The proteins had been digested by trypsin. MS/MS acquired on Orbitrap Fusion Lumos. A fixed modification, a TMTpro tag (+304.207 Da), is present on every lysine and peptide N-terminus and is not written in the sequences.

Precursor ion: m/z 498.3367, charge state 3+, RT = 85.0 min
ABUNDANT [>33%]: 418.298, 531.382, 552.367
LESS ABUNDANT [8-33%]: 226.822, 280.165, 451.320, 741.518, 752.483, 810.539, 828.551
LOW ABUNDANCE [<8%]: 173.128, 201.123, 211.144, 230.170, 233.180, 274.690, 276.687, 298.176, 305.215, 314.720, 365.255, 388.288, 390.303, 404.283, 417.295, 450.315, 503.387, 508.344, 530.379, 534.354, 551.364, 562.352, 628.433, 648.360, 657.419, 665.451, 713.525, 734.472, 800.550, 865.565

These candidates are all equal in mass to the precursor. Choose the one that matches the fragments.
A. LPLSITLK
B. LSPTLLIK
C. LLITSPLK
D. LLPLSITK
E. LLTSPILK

Option D.

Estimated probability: 0.99
Fragment matches: 173.128 [int. LS-CO] | 201.123 [int. LS] | 211.144 [int. LP] | 276.687 [y2^2+] | 280.165 [int. PLS-H2O] | 298.176 [int. PLS] | 305.215 [cleaved tag] | 390.303 [a1] | 418.298 [b1] | 451.320 [y1] | 503.387 [a2] | 531.382 [b2] | 534.354 [y2-H2O] | 552.367 [y2] | 628.433 [b3] | 665.451 [y3] | 713.525 [a4] | 734.472 [y4-H2O] | 741.518 [b4] | 752.483 [y4] | 800.550 [a5] | 810.539 [b5-H2O] | 828.551 [b5] | 865.565 [y5]